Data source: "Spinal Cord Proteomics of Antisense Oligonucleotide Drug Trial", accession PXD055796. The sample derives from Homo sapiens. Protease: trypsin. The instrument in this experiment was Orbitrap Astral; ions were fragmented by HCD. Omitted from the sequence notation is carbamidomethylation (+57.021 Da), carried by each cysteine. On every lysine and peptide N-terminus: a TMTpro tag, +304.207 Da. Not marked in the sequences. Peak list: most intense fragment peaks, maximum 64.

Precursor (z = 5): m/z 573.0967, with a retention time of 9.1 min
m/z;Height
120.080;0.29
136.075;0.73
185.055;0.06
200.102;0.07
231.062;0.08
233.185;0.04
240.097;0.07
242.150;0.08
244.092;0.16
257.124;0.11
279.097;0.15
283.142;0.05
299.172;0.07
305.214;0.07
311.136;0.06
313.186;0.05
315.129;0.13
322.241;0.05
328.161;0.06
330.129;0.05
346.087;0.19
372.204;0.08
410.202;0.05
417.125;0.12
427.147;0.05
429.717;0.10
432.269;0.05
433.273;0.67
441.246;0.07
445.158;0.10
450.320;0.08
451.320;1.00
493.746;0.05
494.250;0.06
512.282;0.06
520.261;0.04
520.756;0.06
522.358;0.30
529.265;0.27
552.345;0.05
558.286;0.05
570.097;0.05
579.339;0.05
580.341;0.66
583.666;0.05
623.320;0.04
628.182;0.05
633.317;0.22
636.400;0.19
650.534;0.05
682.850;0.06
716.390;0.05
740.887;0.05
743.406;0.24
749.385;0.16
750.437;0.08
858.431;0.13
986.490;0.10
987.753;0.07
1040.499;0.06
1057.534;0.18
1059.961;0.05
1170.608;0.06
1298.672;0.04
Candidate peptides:
  QFYDQALQQAVVDDDANNAK: very strong, 99%
Mods: only the fixed ones; Formula: C112[13C]14H195N29[15N]4O42; Error: -0.6 ppm; Share of listed intensity explained: 76%; Cleavages seen: 14 of 19; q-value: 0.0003
Fragment matches: {"120.080": "immonium F", "136.075": "immonium Y", "200.102": "int(QA)", "231.062": "int(DD)", "242.150": "int(LQ)", "244.092": "int(DQ)", "257.124": "int(QQ)", "279.097": "int(YD)", "299.172": "int(QAV)", "305.214": "tag ion", "313.186": "int(QAL)", "315.129": "int(DQA)", "328.161": "int(QQA)", "330.129": "int(VDD)", "346.087": "int(DDD)", "417.125": "int(DDDA)", "433.273": "b1", "441.246": "int(QALQ)", "445.158": "int(VDDD)", "451.320": "y1", "522.358": "y2", "552.345": "a2", "580.341": "b2", "633.317": "y9^2+", "636.400": "y3", "682.850": "y10^2+", "743.406": "b3", "750.437": "y4", "858.431": "b4", "986.490": "b5", "1040.499": "b6-17", "1057.534": "b6", "1170.608": "b7", "1298.672": "b8"}